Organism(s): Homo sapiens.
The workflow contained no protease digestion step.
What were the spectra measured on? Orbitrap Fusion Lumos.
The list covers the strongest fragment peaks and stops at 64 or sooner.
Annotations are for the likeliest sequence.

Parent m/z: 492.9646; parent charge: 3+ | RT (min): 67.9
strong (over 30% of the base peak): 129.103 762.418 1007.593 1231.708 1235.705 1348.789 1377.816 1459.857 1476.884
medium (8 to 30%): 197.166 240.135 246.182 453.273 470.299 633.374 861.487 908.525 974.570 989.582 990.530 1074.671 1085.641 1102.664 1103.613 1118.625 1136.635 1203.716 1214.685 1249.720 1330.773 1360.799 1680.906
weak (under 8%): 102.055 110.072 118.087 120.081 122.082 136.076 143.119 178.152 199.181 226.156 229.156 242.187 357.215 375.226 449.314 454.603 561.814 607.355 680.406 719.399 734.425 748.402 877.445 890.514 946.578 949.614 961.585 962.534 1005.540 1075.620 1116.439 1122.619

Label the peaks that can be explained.
m/z 1007.593: y8
m/z 1476.884: precursor
m/z 1348.789: y11
m/z 1235.705: y10
m/z 1231.708: b10
m/z 1102.664: b9
m/z 470.299: b4
m/z 989.582: b8
m/z 1214.685: b10-NH3
m/z 246.182: y2
m/z 453.273: b4-NH3
m/z 1085.641: b9-NH3
m/z 1203.716: a10
m/z 1074.671: a9
m/z 1330.773: y11-H2O
m/z 118.087: y1
m/z 961.585: a8
m/z 561.814: y9²⁺
m/z 1122.619: y9
m/z 680.406: b11²⁺
m/z 242.187: b2
m/z 136.076: imm(Y)
m/z 229.156: y2-NH3
m/z 102.055: imm(E)
m/z 607.355: b10-H2O²⁺
m/z 375.226: y3
m/z 357.215: y3-H2O

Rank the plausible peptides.
KLLDIRSYLEKV [99%]

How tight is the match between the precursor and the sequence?
The computed m/z is 492.9643; the error is therefore +0.5 ppm.